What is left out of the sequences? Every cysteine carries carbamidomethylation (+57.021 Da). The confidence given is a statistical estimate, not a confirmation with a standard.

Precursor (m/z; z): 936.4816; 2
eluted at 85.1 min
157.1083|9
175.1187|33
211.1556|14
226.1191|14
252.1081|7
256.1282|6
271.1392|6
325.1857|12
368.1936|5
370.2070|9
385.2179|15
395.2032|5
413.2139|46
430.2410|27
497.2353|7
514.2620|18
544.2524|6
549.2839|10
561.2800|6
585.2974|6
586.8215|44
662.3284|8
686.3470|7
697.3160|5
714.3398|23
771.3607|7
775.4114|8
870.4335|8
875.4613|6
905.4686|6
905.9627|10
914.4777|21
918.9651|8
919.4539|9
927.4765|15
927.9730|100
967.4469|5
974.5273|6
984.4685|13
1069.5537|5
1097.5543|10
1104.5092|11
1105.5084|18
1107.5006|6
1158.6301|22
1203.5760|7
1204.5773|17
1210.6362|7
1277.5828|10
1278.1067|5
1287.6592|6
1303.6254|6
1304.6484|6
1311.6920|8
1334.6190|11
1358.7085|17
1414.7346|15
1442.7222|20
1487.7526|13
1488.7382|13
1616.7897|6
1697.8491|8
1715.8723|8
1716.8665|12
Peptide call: RVEEAEGVNLITMPGTR - 0.99
Modifications: none | Elemental formula: C78H134N24O27S | Monoisotopic mass: 1870.9571 Da | Matched intensity: 66% | Organism: Ruegeria pomeroyi | Residues whose order the peaks leave open: P14-T16
Fragment annotation:
| m/z | ion |
|---|---|
| 175.1187 | y_1+ |
| 430.2410 | y_4+ |
| 561.2800 | y_5+ |
| 662.3284 | y_6+ |
| 775.4114 | y_7+ |
| 1158.6301 | y_11+ |
| 1287.6592 | y_12+ |
| 1358.7085 | y_13+ |
| 1487.7526 | y_14+ |
| 1616.7897 | y_15+ |
| 1715.8723 | y_16+ |
| 385.2179 | b_3+ |
| 514.2620 | b_4+ |
| 585.2974 | b_5+ |
| 714.3398 | b_6+ |
| 771.3607 | b_7+ |
| 870.4335 | b_8+ |
| 984.4685 | b_9+ |
| 1097.5543 | b_10+ |
| 549.2839 | b_10++ |
| 1210.6362 | b_11+ |
| 1311.6920 | b_12+ |
| 1442.7222 | b_13+ |
| 1697.8491 | b_16+ |
| 157.1083 | y_1-H2O+ |
| 413.2139 | y_4-NH3+ |
| 544.2524 | y_5-NH3+ |
| 368.1936 | b_3-NH3+ |
| 497.2353 | b_4-NH3+ |
| 697.3160 | b_6-NH3+ |
| 967.4469 | b_9-NH3+ |
| 686.3470 | a_6+ |
| 1414.7346 | a_13+ |
| 927.4765 | precursor-H2O++ |
| 927.9730 | precursor-NH3++ |
| 256.1282 | internal PGT |
| 271.1392 | internal GVN |
| 1716.8665 | y_16+ iso1 |

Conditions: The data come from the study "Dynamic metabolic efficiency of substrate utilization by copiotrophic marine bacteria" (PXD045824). Organisms in this study: Alteromonas macleodii and Ruegeria pomeroyi DSS-3. Protease used: trypsin. Recorded on Orbitrap Fusion.